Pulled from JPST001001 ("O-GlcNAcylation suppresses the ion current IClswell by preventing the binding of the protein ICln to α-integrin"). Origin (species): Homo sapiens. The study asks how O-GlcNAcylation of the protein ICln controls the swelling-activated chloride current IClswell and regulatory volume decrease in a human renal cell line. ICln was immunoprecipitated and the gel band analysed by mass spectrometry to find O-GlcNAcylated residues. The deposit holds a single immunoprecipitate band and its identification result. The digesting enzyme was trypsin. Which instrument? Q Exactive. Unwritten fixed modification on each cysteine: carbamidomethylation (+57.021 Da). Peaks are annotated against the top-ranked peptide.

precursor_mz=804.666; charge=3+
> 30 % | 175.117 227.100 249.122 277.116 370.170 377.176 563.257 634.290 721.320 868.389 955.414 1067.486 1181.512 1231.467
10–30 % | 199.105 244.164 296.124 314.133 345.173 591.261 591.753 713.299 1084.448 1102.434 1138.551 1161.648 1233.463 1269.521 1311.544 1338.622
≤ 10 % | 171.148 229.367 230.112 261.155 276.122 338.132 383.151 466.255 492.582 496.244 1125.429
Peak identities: y1 175.117, y3 377.176, y4 563.257, y5 634.290, y6 721.320, y7 868.389, y8 955.414, y10 1181.512, y10^2 591.261, b2 277.116, b10 1102.434, b11 1231.467, a2 249.122, int EP-CO 199.105, int EP 227.100, int TQ 230.112, int PES-H2O 296.124, int PES 314.133
Likeliest peptide: FEGDASHETQEPESFSAWSDR
Probability: 0.99
Other possibilities: none
PTMs: none
Molecular formula: C103H142N28O40
Calculated mass: 2410.9938 Da
Intensity explained: 72%
Cleavages seen: 10 of 20
Protein match: NF-kappa-B inhibitor-like protein 1 (NFKBIL1, Q9UBC1)
Location: 184-204
Taxon: Homo sapiens
Precursor neutral mass: 2410.976 Da